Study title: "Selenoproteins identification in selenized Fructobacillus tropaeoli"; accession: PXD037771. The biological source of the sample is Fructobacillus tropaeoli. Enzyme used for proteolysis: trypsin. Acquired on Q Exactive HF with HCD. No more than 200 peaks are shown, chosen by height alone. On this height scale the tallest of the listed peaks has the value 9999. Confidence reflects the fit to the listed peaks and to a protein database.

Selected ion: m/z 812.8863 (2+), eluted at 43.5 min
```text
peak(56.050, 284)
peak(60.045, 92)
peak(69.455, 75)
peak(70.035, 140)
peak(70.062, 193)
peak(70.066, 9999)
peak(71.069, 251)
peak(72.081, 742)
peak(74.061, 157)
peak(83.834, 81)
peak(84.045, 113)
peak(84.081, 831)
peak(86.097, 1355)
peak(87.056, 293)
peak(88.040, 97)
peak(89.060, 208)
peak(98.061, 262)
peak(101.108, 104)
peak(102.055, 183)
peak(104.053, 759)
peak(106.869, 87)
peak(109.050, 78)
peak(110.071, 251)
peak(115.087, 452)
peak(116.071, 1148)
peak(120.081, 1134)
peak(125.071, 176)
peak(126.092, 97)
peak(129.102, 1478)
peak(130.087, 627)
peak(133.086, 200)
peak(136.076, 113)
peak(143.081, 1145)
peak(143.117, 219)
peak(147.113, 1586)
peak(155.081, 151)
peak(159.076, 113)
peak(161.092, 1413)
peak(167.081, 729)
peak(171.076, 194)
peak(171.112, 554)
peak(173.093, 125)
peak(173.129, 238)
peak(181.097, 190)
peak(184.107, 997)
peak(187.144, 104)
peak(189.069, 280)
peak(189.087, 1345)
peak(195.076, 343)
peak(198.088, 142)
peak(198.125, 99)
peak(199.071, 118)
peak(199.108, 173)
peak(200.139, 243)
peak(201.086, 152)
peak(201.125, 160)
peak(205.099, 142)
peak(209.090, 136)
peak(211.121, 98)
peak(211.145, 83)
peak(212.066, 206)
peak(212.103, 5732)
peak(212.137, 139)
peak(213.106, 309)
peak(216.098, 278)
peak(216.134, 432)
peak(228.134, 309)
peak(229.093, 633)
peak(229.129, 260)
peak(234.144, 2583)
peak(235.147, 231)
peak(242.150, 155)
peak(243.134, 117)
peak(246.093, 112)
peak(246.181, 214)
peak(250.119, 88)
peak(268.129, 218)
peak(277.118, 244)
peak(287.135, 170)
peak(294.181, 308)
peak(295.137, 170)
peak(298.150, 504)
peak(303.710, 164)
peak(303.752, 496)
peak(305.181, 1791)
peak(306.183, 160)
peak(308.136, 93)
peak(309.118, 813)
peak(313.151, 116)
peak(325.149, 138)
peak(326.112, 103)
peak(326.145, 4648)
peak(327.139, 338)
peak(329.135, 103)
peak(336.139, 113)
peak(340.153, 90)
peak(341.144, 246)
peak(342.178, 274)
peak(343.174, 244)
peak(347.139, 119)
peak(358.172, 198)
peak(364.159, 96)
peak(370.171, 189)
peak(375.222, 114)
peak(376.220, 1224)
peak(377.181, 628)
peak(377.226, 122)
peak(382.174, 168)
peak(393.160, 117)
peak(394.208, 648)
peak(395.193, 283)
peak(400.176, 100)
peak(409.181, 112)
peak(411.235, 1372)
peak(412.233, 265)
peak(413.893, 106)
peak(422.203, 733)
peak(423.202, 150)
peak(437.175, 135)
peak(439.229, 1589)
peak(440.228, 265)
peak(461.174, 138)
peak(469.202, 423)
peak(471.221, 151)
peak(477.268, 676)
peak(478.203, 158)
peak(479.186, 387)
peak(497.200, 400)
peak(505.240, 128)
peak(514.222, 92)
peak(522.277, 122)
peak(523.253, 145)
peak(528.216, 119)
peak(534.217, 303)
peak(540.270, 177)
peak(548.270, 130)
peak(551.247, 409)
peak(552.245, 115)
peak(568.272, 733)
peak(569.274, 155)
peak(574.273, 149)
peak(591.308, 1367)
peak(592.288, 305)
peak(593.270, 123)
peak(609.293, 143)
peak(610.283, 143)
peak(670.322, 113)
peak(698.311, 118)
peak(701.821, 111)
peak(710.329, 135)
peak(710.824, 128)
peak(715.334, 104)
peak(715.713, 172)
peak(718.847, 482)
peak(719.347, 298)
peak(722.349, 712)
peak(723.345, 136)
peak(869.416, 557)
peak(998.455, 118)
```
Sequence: STPNNLEFMNTAASK - 0.99
Mods: none; Theoretical neutral mass: 1623.7563 Da; Mass error: +1.1 ppm; Explained intensity: 72%; Bonds covered: 12 of 14; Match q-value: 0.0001; Organism: Fructobacillus tropaeoli; Observed mass: 1623.758 Da; Residues the ladder does not order: S1-T2
Peak annotations: 147.113 y1, 234.144 y2, 305.181 y3, 376.220 y4, 477.268 y5, 591.308 y6, 722.349 y7, 869.416 y8, 998.455 y9, 670.322 y12++, 718.847 y13++, 189.087 b2, 514.222 b5, 129.102 y1-H2O, 130.087 y1-NH3, 216.134 y2-H2O, 710.329 y13-NH3++, 171.076 b2-H2O, 268.129 b3-H2O, 382.174 b4-H2O, 497.200 b5-NH3, 609.293 b6-H2O, 610.283 b6-NH3, 60.045 a1, 161.092 a2, 115.087 internal AA-CO, 143.081 internal AA, 155.081 internal TA-H2O, 159.076 internal AS, 171.112 internal TP-CO, 173.093 internal TA, 181.097 internal TP-H2O, 184.107 internal PN-CO, 198.088 internal NT-H2O, 199.108 internal TP, 200.139 internal NL-CO, 212.103 internal PN, 216.098 internal NT, 228.134 internal NL, 229.093 internal NN, 243.134 internal LE, 277.118 internal EF, 287.135 internal NTA, 313.151 internal TPN, 326.145 internal PNN, 342.178 internal NNL, 347.139 internal MNT, 358.172 internal NTAA, 393.160 internal FMN, 439.229 internal PNNL, 471.221 internal NNLE, 568.272 internal PNNLE, 70.066 imm(P), 74.061 imm(T), 84.045 imm(E-H2O), 84.081 imm(K-NH3), 86.097 imm(L/I), 87.056 imm(N), 101.108 imm(K), 102.055 imm(E), 104.053 imm(M), 120.081 imm(F), 71.069 imm(P) isotope, 213.106 internal PN isotope, 235.147 y2 isotope, 306.183 y3 isotope, 377.226 y4 isotope, 569.274 internal PNNLE isotope, 719.347 y13++ isotope, 723.345 y7 isotope